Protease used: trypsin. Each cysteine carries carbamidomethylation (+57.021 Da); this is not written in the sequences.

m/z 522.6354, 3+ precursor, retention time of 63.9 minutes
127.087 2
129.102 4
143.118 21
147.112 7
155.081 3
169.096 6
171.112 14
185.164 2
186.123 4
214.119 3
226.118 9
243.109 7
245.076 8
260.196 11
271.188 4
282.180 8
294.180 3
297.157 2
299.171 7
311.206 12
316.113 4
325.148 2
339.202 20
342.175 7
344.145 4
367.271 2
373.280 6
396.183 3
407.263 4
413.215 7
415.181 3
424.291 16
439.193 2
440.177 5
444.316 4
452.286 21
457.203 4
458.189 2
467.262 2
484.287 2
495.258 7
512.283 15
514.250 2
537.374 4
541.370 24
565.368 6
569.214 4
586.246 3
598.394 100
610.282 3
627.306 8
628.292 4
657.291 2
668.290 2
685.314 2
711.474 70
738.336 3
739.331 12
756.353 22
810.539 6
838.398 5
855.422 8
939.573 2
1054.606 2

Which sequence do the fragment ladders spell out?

The precursor at m/z 522.6354 with charge 3+ has a neutral mass of 1564.884 Da.

We read the y series from the C-terminus, starting from water plus a proton (19.018):
y1 147.112: +128.094 = K
y2 260.196: +113.084 = L/I
y3 373.280: +113.084 = L/I
y4 444.316: +71.036 = A
y5 541.370: +97.054 = P
y6 598.394: +57.024 = G
y7 711.474: +113.080 = L/I
y8 810.539: +99.065 = V
y9 939.573: +129.034 = E
y10 1054.606: +115.033 = maybe D
Step from the final y ion to the whole peptide (MH+): 511.29 = a gap (residues unknown)

b ions in order from the N-terminus, measured from a proton (1.007):
b2 171.112: +170.105 = possibly A + V, or G + L/I
b3 299.171: +128.059 = Q
b4 413.215: +114.044 = N
b5 512.283: +99.068 = V
b6 627.306: +115.023 = maybe D
b7 756.353: +129.047 = E
b8 855.422: +99.069 = V

These singly charged ions give only part of the sequence: [170.105]QNV[115.023]EVLGPALLK. Any L could be I.

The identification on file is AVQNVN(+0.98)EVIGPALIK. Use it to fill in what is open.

AV accounts for the 170.105 gap (calc. 170.106).
N(+0.98) accounts for the 115.023 gap (calc. 115.027).
Total: 1564.882 Da calculated, 1564.884 Da from the precursor.

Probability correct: 0.99
Marked peaks: 127.087 [internal GP-CO], 129.102 [y(1)-H2O], 143.118 [a(2)], 147.112 [y(1)], 155.081 [internal GP], 169.096 [internal PA], 171.112 [b(2)], 186.123 [internal NV-CO], 214.119 [internal NV], 226.118 [internal GPA], 243.109 [internal QN], 245.076 [internal N(+0.98)E], 260.196 [y(2)], 271.188 [y(5)^2], 282.180 [internal PAL], 299.171 [b(3)], 339.202 [internal IGPA], 342.175 [internal VQN], 344.145 [internal VN(+0.98)E], 373.280 [y(3)], 396.183 [b(4)-NH3], 413.215 [b(4)], 444.316 [y(4)], 457.203 [internal QNVN(+0.98)], 458.189 [internal NVN(+0.98)E], 484.287 [a(5)], 495.258 [b(5)-NH3], 512.283 [b(5)], 541.370 [y(5)], 598.394 [y(6)], 610.282 [b(6)-NH3], 627.306 [b(6)], 711.474 [y(7)], 738.336 [b(7)-H2O], 739.331 [b(7)-NH3], 756.353 [b(7)], 810.539 [y(8)], 838.398 [b(8)-NH3], 855.422 [b(8)], 939.573 [y(9)], 1054.606 [y(10)]